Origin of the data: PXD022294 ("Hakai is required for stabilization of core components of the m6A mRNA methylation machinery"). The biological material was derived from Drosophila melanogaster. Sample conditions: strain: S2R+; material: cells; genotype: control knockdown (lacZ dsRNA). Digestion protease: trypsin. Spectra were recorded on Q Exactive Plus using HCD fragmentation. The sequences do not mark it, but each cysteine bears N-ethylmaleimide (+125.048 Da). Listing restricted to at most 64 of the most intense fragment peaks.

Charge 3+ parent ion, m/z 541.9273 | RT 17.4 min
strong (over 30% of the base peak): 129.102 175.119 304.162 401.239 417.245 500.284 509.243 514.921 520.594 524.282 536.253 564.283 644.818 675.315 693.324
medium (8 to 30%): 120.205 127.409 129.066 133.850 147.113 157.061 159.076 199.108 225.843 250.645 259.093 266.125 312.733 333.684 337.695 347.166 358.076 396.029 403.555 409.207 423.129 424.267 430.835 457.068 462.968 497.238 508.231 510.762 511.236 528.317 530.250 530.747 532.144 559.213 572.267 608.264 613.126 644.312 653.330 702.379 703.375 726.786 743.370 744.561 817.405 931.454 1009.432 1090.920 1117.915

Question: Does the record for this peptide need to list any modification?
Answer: Yes, the peptide has oxidation on M11.

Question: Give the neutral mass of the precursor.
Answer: The expression (m/z − 1.00728) × 3 evaluates to 1622.760 Da.

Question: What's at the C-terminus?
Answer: Arginine, R.

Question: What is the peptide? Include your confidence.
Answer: KKAEASSDNEM(ox)LER (99%)

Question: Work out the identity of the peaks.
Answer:
129.102  b2++
175.119  y1
304.162  y2
347.166  y5++
409.207  b8++
417.245  y3
500.284  y4-CH4SO
520.594  prec-CH4SO+++
528.317  b5
530.747  b10++
536.253  prec-NH3+++
564.283  y4
675.315  y5-H2O
693.324  y5
702.379  b7
743.370  y6-CH4SO
817.405  b8
931.454  b9
1009.432  y8

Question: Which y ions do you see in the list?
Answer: y1, y2, y3, y4, y5 and y8.

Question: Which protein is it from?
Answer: DNA polymerase alpha catalytic subunit (PolA1, P26019), residues 208 to 221.

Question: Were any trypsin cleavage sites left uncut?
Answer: Cleavage was missed after K1 and K2, for a total of 2.